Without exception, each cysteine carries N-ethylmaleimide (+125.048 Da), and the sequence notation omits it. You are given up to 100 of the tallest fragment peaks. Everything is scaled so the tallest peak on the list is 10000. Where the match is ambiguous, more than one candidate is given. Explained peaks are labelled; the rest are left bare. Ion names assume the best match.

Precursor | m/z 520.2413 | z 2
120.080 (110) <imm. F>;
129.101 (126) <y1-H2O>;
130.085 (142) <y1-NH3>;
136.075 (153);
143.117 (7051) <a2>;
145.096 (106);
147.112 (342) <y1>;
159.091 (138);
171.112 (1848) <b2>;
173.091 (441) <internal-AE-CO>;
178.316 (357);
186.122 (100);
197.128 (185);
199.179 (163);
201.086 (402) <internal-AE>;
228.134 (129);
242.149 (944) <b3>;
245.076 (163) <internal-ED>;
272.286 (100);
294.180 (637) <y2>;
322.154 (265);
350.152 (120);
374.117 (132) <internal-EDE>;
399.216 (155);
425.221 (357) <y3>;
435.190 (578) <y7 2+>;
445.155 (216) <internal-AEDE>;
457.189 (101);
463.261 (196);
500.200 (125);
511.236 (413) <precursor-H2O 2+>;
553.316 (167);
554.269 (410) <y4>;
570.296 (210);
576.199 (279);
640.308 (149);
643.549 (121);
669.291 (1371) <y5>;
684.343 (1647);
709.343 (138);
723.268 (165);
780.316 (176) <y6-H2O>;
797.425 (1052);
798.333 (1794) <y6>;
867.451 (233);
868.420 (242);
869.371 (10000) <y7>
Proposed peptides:
1) GIAEDEMFK | secure, 99%
Elemental formula: C45H70N10O16S
Matched intensity: 80%
Bond coverage: 7 of 8
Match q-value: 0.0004
Neutral mass: 1038.468 Da
Order not fixed by the main ion series: G1-I2

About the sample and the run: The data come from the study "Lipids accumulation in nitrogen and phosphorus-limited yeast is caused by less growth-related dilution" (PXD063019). Species in the dataset: Yarrowia lipolytica and Rhodotorula toruloides. The sample: strain: IFO0880; material: cells; method: label-free data-dependent acquisition, Orbitrap Fusion Lumos. The protease here was trypsin. The spectra were recorded with HCD fragmentation.